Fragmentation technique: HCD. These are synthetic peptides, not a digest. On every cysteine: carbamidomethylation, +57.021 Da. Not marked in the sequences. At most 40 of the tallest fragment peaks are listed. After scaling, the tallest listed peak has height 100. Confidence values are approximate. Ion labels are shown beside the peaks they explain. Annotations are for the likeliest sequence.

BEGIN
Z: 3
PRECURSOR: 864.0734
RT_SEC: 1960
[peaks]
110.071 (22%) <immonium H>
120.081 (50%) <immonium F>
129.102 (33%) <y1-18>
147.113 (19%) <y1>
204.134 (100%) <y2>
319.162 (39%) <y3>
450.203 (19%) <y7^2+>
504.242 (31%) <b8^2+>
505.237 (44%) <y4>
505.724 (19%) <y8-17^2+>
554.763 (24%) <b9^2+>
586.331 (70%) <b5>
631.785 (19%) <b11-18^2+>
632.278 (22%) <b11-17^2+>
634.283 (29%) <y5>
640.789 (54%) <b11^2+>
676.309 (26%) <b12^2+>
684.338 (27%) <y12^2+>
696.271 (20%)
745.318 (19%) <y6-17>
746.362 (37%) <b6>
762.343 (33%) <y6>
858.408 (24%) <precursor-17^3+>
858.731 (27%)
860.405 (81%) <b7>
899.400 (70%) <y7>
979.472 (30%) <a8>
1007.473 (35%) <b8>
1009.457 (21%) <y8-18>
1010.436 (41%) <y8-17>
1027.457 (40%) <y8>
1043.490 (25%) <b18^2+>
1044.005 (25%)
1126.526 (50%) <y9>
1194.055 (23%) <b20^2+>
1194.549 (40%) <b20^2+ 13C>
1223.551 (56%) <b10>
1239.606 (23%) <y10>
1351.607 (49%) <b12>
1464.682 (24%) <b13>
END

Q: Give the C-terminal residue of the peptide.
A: K, that is, lysine.

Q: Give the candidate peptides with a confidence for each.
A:
1. RTQTVCNFTDGALVQHQEWDGK (very strong, 99%)

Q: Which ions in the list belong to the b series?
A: b5, b6, b7, b8, b9, b10, b11, b12, b13, b18 and b20.